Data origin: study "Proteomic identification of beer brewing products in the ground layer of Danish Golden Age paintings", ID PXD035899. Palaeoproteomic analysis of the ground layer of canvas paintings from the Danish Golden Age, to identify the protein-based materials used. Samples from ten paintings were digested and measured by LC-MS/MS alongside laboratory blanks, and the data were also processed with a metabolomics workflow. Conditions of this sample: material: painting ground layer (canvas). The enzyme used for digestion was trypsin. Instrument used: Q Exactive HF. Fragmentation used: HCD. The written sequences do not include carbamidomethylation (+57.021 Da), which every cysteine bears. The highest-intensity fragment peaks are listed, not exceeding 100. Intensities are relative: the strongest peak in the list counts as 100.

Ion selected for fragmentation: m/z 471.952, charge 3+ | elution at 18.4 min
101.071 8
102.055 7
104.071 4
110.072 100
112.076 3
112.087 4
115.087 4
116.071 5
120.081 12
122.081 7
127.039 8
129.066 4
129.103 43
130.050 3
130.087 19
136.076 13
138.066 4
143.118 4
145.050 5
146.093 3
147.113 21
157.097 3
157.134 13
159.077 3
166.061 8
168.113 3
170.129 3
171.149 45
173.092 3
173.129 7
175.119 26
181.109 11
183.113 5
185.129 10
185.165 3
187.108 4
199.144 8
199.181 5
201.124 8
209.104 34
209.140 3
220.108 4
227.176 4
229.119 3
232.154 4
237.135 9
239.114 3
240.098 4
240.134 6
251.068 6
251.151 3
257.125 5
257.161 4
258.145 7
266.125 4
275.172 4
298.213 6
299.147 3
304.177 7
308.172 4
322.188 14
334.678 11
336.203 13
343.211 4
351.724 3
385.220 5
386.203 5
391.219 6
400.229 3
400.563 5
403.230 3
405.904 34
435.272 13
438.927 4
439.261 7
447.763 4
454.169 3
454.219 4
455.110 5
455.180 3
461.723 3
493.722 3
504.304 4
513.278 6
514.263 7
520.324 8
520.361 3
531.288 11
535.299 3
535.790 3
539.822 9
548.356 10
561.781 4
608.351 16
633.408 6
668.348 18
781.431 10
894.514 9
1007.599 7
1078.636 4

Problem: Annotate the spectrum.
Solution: 101.071 is imm Q; 110.072 is imm H; 129.103 is y1-H2O; 130.087 is y1-NH3; 147.113 is y1; 157.134 is int. AI-CO; 171.149 is a2; 181.109 is int. HA-CO; 185.129 is int. AI; 199.144 is b2; 199.181 is int. II-CO; 209.104 is int. HA; 209.140 is int. VH-CO; 227.176 is int. II; 237.135 is int. VH; 251.151 is int. LH; 257.125 is int. QQ; 257.161 is y2-H2O; 258.145 is y2-NH3; 266.125 is int. HQ; 275.172 is y2; 298.213 is int. AII; 308.172 is int. VHA; 322.188 is int. HAI; 334.678 is y5++; 336.203 is b3; 385.220 is y3-H2O; 386.203 is y3-NH3; 391.219 is y6++; 403.230 is y3; 405.904 is y10+++; 435.272 is int. HAII; 438.927 is y11+++; 447.763 is y7++; 504.304 is y8++; 513.278 is y4-H2O; 514.263 is y4-NH3; 520.324 is b5; 531.288 is y4; 539.822 is y9++; 608.351 is y10++; 633.408 is b6; 668.348 is y5; 781.431 is y6; 894.514 is y7; 1007.599 is y8; 1078.636 is y9

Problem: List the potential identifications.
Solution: VVHAIILHQQQK
Est. probability: 0.99